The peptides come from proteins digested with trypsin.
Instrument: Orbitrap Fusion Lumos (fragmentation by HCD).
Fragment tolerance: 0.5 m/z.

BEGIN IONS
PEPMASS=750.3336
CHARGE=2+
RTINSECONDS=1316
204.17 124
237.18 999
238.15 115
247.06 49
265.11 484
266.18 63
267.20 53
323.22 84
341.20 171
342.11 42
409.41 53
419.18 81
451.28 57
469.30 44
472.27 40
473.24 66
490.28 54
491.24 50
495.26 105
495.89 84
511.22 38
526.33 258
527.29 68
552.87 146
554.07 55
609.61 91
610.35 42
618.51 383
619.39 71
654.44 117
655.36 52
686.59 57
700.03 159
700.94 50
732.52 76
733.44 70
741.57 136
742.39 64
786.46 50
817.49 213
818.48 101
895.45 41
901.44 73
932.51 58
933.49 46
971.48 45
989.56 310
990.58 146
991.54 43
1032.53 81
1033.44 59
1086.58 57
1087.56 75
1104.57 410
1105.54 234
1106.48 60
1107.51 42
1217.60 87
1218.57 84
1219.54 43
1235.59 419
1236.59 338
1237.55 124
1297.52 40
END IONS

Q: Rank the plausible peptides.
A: TYMDGDYKGQHGK
Posterior probability: 99%

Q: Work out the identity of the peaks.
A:
- 204.17: y(2)
- 237.18: a(2)
- 247.06: b(2)-H2O
- 265.11: b(2)
- 323.22: y(3)-H2O
- 341.20: y(3)
- 409.41: y(7) 2+
- 451.28: y(4)-H2O
- 469.30: y(4)
- 495.26: y(9) 2+
- 511.22: b(4)
- 526.33: y(5)
- 527.29: y(5) M+1
- 552.87: y(10) 2+
- 618.51: y(11) 2+
- 654.44: y(6)
- 700.03: y(12) 2+
- 741.57: precursor-H2O 2+
- 817.49: y(7)
- 818.48: y(7) M+1
- 932.51: y(8)
- 971.48: y(9)-H2O
- 989.56: y(9)
- 990.58: y(9) M+1
- 1086.58: y(10)-H2O
- 1087.56: y(10)-NH3
- 1104.57: y(10)
- 1105.54: y(10) M+1
- 1217.60: y(11)-H2O
- 1235.59: y(11)
- 1236.59: y(11) M+1

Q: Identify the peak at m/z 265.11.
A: The m/z 265.11 peak is b(2), meaning the first 2 residues (TY), charge 1+.